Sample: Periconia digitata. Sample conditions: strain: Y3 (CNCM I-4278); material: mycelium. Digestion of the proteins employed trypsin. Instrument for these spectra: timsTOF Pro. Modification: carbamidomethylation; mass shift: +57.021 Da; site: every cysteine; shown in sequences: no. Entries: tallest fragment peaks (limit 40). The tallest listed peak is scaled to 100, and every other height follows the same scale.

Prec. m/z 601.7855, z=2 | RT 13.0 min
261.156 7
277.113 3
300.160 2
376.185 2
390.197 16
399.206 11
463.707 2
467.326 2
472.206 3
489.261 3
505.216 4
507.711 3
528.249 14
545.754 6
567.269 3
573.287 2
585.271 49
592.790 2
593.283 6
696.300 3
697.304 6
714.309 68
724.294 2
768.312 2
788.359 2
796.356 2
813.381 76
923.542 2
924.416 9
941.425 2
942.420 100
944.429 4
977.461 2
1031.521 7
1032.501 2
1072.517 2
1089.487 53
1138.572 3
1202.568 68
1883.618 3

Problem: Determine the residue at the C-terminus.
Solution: R (arginine).

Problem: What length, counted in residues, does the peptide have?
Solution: Peptide length = 10 residues.

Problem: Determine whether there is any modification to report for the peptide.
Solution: Nope.

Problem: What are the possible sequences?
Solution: IFEVEGESHR
Estimated confidence: near certain, 99%

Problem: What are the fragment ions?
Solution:
942.420,y8
813.381,y7
1202.568,parent
714.309,y6
1089.487,y9
585.271,y5
390.197,b3
528.249,y4
399.206,y3
924.416,y8-H2O
261.156,b2
593.283,parent-NH3++
489.261,b4
696.300,y6-H2O
567.269,y5-H2O
796.356,y7-NH3
376.185,internal-FEV
592.790,parent-H2O++

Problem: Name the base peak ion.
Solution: It is y8 at m/z 942.420: the last 8 residues (EVEGESHR), charge 1+.

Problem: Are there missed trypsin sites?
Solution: It has none.

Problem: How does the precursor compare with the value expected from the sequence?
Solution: Against the calculated m/z of 601.7937, the error is -13.5 ppm.

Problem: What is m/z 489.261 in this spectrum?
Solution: The signal at m/z 489.261 is annotated b4: the first 4 residues (IFEV), charge 1+.